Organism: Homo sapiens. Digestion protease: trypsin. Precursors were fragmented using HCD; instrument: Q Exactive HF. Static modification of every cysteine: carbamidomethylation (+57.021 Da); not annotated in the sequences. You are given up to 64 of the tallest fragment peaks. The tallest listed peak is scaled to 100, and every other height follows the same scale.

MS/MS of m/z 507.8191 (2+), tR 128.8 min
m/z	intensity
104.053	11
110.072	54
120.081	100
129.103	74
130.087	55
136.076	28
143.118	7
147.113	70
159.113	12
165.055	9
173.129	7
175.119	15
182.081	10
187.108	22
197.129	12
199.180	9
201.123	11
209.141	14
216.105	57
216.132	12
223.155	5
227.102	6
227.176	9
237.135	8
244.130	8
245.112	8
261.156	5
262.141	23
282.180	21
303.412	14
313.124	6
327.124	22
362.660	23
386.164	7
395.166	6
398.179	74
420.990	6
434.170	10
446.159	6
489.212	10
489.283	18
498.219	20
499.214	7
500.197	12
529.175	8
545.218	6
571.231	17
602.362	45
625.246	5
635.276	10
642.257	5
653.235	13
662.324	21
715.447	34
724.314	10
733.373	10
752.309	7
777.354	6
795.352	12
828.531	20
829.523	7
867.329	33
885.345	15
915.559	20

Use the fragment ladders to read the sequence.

Precursor m/z 507.8191, charge 2+, neutral mass 1013.624 Da.

The y series is read from the C-terminus and starts from water plus a proton (19.018):
y1 175.119: +156.101 = R
y(n) 489.283: +314.164 = a gap that may be K + W (this step gives no order)
y(n) 602.362: +113.079 = L/I
y(n) 715.447: +113.085 = L/I
y(n) 828.531: +113.084 = L/I
y(n) 915.559: +87.028 = S
The last y ion falls 99.07 short of MH+, which corresponds to V

Combined: VSLLL[314.164]R. These steps give only the mass of each gap. L is written for L/I.

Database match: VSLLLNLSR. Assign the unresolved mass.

NLS accounts for the 314.164 gap (calc. 314.159).
The whole peptide comes to 1013.623 Da, against 1013.624 measured.

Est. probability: 0.99
Fragment ions:
159.11 → a2
175.12 → y1
187.11 → b2
282.18 → b3-18
489.28 → y4
602.36 → y5
715.45 → y6
828.53 → y7
915.56 → y8